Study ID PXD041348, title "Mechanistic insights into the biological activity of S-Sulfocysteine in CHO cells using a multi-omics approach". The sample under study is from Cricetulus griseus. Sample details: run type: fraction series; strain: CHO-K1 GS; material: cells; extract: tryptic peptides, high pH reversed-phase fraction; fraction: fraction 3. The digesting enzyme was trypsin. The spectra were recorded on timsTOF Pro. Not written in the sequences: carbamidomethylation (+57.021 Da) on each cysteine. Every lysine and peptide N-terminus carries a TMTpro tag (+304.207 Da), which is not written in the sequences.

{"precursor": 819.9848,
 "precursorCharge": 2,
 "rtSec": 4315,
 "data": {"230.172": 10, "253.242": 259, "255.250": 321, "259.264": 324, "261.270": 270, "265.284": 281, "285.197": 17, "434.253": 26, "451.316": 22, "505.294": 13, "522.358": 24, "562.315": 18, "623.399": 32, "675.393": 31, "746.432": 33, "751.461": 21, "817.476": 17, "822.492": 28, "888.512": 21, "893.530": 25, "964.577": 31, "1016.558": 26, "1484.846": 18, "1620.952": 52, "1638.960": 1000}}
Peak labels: y1+ +K 451.316, y2+ +A 522.358, y3+ +T 623.399, y4+ +Q 751.461, y5+ +A 822.492, y6+ +A 893.530, y7+ +A 964.577, b1+ +E 434.253, b2+ +A 505.294, b3+ +G 562.315, b4+ +I 675.393, b5+ +A 746.432, b6+ +A 817.476, b7+ +A 888.512, b8+ +Q 1016.558, precursor+ 1638.960
Peptide call: EAGIAAAQTAK [0.90]
Modifications: only the fixed ones
Chemical formula: C59[13C]14H125N15[15N]4O22
Calculated mass: 1637.9598 Da
Precursor mass error: -2.9 ppm
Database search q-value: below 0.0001
Order taken from the database: none